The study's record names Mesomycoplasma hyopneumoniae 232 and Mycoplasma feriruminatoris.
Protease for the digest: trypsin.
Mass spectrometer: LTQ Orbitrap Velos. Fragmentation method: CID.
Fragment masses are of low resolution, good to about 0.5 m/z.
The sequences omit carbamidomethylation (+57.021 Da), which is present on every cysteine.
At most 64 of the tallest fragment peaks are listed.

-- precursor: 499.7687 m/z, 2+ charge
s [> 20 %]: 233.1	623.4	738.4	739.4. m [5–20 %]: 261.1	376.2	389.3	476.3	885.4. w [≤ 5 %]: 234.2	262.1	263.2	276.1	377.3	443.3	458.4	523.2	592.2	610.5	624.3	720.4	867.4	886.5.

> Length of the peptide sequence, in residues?
Length: 8 residues.

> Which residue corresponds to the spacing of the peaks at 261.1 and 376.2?
Peak-to-peak difference 115.1; matches aspartate (D), residue mass 115.0.

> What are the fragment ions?
276.1 is y2, 389.3 is y3, 476.3 is y4, 623.4 is y5, 738.4 is y6, 885.4 is y7, 443.3 is y7(2+), 261.1 is b2, 376.2 is b3, 523.2 is b4, 720.4 is y6-H2O, 867.4 is y7-H2O, 233.1 is a2, 377.3 is b3 isotope, 624.3 is y5 isotope, 739.4 is y6 isotope, 886.5 is y7 isotope

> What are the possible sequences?
IFDFSITR - almost certain

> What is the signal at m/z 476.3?
That peak, m/z 476.3, is y4: the last 4 residues (SITR), charge 1+.

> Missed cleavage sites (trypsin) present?
The peptide contains none.

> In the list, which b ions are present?
b2, b3 and b4.